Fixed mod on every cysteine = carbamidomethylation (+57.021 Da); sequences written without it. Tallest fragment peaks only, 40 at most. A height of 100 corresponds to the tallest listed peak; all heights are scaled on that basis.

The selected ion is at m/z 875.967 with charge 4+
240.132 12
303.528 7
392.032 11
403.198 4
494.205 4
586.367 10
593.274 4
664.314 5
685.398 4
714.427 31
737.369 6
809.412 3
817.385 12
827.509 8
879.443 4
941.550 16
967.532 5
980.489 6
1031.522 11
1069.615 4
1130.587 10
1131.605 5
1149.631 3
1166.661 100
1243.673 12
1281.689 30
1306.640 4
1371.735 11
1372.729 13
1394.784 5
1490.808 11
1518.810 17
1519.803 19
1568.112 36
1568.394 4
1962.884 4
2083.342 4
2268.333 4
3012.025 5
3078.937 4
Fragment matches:
  586.367 y5
  714.427 y6 +Q
  827.509 y7 +I
  941.550 y8 +N
  1069.615 y9 +Q
  1166.661 y10 +P
  1281.689 y11 +D
  1394.784 y12 +I
  685.398 b6
  967.532 b9 +PNA
  1130.587 b10 +Y
  1243.673 b11 +L
  1371.735 b12 +Q
  1518.810 b13 +F
  1149.631 y10-NH3
  1490.808 a13
  240.132 int PAA
  403.198 int PAAY
  1372.729 b12 isotope
  1519.803 b13 isotope
Assignment: VIQSTRPNAYLQFPAAYWIDPQNIQAQLVR (prob. 90%)
Elemental formula: C161H246N44O44; Theoretical neutral mass: 3499.8365 Da; Bond coverage: 14 of 29; Observed mass: 3499.839 Da; Order not fixed by the main ion series: V1-R6, P7-A9, P14-W18, A26-R30

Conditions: Sample: Schistosoma mansoni. Sample details: material: esophageal fragment; time: adult, 45 days after mouse infection. Proteins were subjected to digestion with trypsin.